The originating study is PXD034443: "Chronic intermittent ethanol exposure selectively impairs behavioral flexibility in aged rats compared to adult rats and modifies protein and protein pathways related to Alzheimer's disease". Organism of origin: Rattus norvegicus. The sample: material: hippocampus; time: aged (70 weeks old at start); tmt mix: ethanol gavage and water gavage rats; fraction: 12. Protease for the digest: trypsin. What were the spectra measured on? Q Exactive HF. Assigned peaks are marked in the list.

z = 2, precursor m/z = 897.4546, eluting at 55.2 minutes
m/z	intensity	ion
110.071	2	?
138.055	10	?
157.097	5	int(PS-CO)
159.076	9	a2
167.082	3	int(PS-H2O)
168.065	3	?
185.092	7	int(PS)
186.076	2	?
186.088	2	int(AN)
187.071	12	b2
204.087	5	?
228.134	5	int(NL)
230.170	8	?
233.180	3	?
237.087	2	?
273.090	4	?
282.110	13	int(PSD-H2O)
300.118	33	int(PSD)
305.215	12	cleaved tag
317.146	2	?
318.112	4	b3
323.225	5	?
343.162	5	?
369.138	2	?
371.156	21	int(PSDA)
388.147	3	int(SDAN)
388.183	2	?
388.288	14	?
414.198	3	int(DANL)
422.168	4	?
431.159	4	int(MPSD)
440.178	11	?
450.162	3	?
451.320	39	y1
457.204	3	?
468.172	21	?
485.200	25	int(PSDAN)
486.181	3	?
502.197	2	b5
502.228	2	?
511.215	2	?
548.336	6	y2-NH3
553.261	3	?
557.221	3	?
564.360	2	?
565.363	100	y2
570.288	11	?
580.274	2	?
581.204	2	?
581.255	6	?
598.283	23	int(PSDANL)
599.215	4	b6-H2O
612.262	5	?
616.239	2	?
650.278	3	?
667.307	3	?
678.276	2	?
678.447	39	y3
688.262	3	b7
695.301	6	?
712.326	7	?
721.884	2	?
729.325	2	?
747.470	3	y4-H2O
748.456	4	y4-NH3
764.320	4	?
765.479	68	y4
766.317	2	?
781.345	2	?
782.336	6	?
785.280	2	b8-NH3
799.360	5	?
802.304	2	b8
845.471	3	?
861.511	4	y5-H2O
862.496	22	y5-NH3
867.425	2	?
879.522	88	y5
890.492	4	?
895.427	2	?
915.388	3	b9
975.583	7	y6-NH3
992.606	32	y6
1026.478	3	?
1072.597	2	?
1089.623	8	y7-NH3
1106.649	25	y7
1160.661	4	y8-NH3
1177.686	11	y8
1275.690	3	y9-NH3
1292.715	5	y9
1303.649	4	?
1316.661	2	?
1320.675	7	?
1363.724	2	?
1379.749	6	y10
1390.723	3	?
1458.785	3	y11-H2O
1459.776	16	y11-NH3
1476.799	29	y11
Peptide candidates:
1. DAMPSDANLNSINK[TMTpro] - 0.99
Modified residues: a TMTpro tag on K14
Theoretical neutral mass: 1792.8950 Da
Cleavages seen: 12 of 13
From protein: Protein phosphatase 3 catalytic subunit alpha (Ppp3ca, P63329)